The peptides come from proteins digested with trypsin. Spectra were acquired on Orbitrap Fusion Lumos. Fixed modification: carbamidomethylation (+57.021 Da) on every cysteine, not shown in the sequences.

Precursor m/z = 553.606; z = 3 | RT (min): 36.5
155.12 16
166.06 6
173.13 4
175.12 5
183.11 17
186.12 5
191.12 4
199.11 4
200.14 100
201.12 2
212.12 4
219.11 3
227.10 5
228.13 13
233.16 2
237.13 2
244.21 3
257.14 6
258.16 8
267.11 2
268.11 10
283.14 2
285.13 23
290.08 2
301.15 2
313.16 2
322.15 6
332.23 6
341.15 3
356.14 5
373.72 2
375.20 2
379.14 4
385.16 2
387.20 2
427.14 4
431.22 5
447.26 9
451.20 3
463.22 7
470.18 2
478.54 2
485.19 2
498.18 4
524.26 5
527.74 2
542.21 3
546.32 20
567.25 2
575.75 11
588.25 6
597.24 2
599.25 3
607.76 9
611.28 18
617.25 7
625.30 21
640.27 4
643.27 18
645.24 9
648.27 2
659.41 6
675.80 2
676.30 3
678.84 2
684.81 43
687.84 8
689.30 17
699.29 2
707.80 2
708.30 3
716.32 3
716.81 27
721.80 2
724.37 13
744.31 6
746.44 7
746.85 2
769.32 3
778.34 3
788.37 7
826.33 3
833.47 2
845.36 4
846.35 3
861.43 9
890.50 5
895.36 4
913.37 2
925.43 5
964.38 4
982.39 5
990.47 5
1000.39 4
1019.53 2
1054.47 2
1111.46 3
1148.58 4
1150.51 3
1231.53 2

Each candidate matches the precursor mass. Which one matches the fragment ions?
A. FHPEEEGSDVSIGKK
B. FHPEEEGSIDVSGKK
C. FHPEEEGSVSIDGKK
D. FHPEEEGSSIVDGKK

D, i.e. FHPEEEGSSIVDGKK. b and y ions matched to peaks: 15 for A, 14 for B, 15 for C and 18 for D.

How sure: very strong
Ion assignments:
m/z 257.14: a2
m/z 285.13: b2
m/z 332.23: y3
m/z 373.72: y7^2+
m/z 385.16: b6^2+
m/z 447.26: y4
m/z 546.32: y5
m/z 640.27: b5
m/z 659.41: y6
m/z 678.84: y13-H2O^2+
m/z 687.84: y13^2+
m/z 746.44: y7
m/z 769.32: b6
m/z 826.33: b7
m/z 833.47: y8
m/z 890.50: y9
m/z 895.36: b8-H2O
m/z 913.37: b8
m/z 982.39: b9-H2O
m/z 1000.39: b9
m/z 1019.53: y10
m/z 1148.58: y11
Probably mixed in: NIFACEHVTHEM(+15.99)R, 3+, precursor 553.92. Ions: y1 175.12, b2 228.13, y2 322.15, b3 375.20, y3 451.20, y4 588.25, y5 689.30, y6 788.37, y7 925.43, y8 1054.47